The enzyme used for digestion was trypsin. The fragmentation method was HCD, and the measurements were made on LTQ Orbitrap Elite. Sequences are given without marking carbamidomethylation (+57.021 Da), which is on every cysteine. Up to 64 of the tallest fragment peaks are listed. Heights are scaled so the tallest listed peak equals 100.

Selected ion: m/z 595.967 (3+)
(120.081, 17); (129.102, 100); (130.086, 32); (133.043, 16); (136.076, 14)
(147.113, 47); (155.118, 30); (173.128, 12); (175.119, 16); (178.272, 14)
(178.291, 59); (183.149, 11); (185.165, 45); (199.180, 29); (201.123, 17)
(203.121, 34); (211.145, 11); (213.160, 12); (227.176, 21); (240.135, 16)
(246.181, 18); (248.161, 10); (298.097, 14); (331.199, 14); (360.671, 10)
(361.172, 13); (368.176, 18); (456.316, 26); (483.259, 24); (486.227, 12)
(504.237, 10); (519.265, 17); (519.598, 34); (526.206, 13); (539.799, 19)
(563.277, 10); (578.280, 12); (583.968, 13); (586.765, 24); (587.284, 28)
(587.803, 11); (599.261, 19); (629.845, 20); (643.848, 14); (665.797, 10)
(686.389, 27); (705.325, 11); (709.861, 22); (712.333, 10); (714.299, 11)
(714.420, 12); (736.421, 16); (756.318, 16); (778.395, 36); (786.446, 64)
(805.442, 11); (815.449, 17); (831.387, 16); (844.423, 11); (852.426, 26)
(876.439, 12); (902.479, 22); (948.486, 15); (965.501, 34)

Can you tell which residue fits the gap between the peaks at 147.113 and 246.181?
Measured gap 99.068 versus residue mass 99.068: a match to valine (V).

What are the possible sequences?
{"VMHCLDKSTEEPIVK": "99%"}

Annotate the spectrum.
147.11 y(1)
246.18 y(2)
456.32 y(4)
815.45 y(7)
902.48 y(8)
629.85 y(11)++
709.86 y(12)++
778.40 y(13)++
519.27 y(13)+++
368.18 b(3)
756.32 b(6)
486.23 b(8)++
665.80 b(11)++
129.10 y(1)-H2O
130.09 y(1)-NH3
705.33 b(12)-H2O++
203.12 a(2)
526.21 int. HCLD
133.04 Imm-C(cam)